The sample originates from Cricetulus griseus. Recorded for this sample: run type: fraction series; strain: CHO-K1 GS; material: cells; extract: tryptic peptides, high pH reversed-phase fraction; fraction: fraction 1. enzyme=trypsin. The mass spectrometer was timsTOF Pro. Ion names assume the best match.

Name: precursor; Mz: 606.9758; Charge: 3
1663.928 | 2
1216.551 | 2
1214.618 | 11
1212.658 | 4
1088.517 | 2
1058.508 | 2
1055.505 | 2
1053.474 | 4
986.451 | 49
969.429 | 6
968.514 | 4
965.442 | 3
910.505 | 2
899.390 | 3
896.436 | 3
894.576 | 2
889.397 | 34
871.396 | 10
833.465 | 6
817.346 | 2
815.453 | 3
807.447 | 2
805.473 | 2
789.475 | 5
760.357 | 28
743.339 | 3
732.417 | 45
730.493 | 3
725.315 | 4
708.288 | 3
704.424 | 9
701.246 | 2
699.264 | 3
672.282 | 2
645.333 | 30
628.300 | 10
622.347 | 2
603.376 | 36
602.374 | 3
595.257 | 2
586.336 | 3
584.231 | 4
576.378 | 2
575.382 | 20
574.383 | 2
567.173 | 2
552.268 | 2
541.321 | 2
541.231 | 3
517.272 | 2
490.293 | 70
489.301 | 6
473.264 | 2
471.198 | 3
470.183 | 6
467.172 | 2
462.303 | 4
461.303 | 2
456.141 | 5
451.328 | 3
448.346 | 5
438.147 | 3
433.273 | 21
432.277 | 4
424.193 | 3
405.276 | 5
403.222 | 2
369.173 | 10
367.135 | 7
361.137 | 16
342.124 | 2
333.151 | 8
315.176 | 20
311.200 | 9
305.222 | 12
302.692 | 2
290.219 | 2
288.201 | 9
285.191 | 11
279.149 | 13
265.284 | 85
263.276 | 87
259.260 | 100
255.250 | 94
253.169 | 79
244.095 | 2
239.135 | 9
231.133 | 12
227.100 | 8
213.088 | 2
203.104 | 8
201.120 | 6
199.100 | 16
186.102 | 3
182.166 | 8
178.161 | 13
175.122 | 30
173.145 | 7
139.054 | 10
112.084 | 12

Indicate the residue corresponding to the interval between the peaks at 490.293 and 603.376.
The gap comes to 113.083. The residue that fits is leucine or isoleucine (L/I), residue mass 113.084.

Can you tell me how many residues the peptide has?
A total of 13 residues.

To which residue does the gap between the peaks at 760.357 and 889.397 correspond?
A difference of 129.040 is observed; it matches glutamate (E), residue mass 129.043.

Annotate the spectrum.
y1 +R at 175.122; y2 +L at 288.201; y4 +ND at 517.272; y5 +Q at 645.333; y6 +D at 760.357; y7 +E at 889.397; y8 +P at 986.451; y10 +ET at 1216.551; b1 +[TMTpro]-Q at 433.273; b2 +G at 490.293; b3 +I at 603.376; b4 +E at 732.417; b5 +T at 833.465; y5-NH3 at 628.300; y6-NH3 at 743.339; y7-H2O at 871.396; y8-NH3 at 969.429; b2-NH3 at 473.264; b5-H2O at 815.453; a1 at 405.276; a2 at 462.303; a3 at 575.382; a4 at 704.424; a5 at 805.473; int PEDQ at 470.183; int PEDQN at 584.231

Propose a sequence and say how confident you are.
[TMTpro]-QGIETPEDQNDLR
ID confidence: near certain, 99%

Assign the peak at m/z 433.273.
Peak m/z 433.273 -> b1: the first residue (Q), charge 1+.

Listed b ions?
b1, b2, b3, b4 and b5.

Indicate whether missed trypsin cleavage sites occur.
None.